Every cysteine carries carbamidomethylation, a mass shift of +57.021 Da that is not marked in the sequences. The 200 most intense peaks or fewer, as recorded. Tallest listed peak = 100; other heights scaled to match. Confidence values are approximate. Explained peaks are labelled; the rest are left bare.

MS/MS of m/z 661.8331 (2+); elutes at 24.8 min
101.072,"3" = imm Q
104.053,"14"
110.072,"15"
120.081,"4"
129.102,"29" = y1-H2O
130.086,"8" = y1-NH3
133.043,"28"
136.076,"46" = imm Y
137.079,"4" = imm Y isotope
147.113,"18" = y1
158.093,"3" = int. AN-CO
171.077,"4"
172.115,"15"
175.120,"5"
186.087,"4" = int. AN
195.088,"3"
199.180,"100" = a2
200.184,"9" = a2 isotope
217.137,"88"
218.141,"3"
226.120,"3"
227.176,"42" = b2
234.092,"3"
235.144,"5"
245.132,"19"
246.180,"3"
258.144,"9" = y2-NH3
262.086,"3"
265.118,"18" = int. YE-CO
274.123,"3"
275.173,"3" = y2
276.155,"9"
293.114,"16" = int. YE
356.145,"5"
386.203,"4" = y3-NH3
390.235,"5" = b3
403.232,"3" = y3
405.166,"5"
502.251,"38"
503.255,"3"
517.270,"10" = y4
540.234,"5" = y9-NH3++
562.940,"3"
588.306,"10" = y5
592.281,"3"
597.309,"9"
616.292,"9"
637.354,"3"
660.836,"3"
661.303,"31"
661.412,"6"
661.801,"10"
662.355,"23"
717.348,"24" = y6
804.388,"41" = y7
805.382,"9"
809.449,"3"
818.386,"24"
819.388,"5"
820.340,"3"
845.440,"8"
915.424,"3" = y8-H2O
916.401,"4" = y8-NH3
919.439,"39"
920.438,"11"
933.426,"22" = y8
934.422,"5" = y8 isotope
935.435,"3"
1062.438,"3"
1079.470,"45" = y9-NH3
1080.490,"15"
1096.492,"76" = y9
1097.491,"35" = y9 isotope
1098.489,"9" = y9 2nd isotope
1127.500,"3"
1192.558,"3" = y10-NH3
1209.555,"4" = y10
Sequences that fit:
- IIYESEANQQK - firm
PTMs: none
Calculated mass: 1321.6514 Da
Error: +0.2 ppm
Explained intensity: 55%
Cleavages seen: 10 of 10
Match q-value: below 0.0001
Precursor neutral mass: 1321.652 Da
Stretches of unproven order: none
Probably mixed in: MLCTTTNPEEK (2+), giving 245.132 -> b2, 276.155 -> y2, 502.251 -> y4, 616.292 -> y5, 818.386 -> y7, 919.439 -> y8

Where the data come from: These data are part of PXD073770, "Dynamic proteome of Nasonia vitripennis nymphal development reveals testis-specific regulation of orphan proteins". Species: Nasonia vitripennis. Protease for the digest: trypsin. MS used: Q Exactive HF.